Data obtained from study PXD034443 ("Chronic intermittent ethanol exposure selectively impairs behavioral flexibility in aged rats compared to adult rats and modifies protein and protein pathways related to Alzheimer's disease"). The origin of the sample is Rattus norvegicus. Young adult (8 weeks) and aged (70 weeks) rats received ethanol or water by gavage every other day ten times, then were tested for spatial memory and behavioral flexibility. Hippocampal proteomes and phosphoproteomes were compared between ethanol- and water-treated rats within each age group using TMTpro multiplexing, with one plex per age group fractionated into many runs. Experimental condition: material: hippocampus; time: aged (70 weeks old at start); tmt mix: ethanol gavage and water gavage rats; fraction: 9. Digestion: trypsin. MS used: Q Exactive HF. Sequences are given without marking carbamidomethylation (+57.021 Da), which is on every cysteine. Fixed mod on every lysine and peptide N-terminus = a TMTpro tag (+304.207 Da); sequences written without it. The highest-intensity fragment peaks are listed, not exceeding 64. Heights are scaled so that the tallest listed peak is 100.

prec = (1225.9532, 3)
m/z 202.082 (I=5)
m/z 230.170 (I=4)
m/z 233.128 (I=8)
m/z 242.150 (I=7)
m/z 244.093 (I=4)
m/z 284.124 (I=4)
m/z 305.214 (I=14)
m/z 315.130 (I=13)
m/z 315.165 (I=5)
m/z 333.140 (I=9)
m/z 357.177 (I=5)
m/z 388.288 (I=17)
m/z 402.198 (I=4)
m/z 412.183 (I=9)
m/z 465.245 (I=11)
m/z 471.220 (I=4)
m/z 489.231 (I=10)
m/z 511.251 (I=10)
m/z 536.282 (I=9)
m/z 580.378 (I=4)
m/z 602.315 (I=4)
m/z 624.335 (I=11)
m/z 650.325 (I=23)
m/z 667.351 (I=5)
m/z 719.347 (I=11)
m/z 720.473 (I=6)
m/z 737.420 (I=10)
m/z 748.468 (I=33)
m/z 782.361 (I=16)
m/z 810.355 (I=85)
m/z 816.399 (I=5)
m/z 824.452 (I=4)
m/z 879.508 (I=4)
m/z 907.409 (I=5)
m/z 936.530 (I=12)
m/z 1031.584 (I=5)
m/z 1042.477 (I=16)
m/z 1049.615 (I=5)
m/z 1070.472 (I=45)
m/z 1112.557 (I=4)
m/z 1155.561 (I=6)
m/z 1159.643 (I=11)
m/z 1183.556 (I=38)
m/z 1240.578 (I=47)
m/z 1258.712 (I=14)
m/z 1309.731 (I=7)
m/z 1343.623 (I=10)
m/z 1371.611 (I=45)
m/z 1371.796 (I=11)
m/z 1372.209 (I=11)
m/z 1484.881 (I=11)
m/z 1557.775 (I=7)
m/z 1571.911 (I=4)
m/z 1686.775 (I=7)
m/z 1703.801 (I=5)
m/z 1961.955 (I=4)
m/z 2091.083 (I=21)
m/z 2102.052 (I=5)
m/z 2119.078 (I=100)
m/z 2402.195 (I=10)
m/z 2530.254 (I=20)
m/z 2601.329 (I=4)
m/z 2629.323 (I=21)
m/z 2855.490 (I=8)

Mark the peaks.
y3 +QDA (333.140) | y15 (1557.775) | b1 +C (465.245) | b2 +A (536.282) | b3 +N (650.325) | b4 +C (810.355) | b5 +P (907.409) | b6 +Y (1070.472) | b7 +L (1183.556) | b8 +G (1240.578) | b9 +M (1371.611) | b12 +PAF (1686.775) | b13 +K (2119.078) | b16 +PGE (2402.195) | b17 +Q (2530.254) | b18 +V (2629.323) | b20 +LL (2855.490) | y3-18 (315.130) | b13-17 (2102.052) | a4 (782.361) | a6 (1042.477) | a7 (1155.561) | a9 (1343.623) | a13 (2091.083) | a18 (2601.329) | internal-SN (202.082) | internal-LQ (242.150) | internal-QD (244.093) | internal-PGE (284.124) | internal-SNL (315.165) | internal-EQV (357.177) | internal-SSNL (402.198) | internal-PGEQ (412.183) | internal-NLQD (471.220) | internal-PGEQV (511.251) | internal-FK (580.378) | internal-PGEQVL (624.335) | internal-PAFK (748.468) | whole tag (305.214)

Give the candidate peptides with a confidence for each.
#1 CANCPYLGMPAFKPGEQVLLSSSNLQDA: firm, 99%

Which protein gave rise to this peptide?
Anamorsin (Ciapin1, Q5XID1), residues 282 to 309.

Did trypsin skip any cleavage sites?
Missed cleavages: none.